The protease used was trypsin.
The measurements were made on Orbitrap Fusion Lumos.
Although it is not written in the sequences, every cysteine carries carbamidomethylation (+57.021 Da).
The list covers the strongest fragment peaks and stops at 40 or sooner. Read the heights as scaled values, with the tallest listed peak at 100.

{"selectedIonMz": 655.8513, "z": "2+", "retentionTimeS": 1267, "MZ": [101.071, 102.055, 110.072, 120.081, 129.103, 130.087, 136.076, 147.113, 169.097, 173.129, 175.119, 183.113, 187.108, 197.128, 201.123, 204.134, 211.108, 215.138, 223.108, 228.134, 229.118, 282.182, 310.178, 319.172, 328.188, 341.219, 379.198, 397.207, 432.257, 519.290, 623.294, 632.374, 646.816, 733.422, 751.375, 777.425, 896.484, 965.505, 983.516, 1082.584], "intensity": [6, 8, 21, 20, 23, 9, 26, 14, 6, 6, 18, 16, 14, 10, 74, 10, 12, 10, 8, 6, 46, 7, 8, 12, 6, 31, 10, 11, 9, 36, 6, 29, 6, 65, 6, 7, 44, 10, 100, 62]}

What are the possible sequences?
EVVSYTLSLSGR (very high)

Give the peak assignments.
a1 102.055 | imm Y 136.076 | internal VS-H2O 169.097 | y1 175.119 | internal VS 187.108 | internal TL-H2O 197.128 | a2 201.123 | b2-H2O 211.108 | internal TL 215.138 | b2 229.118 | b3-H2O 310.178 | y3 319.172 | b3 328.188 | b4-H2O 397.207 | y4 432.257 | y5 519.290 | y6 632.374 | y7 733.422 | y8 896.484 | y9-H2O 965.505 | y9 983.516 | y10 1082.584

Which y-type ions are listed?
y1, y3, y4, y5, y6, y7, y8, y9 and y10.

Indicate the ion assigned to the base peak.
The identity of the m/z 983.516 peak is y9: the last 9 residues (SYTLSLSGR), charge 1+.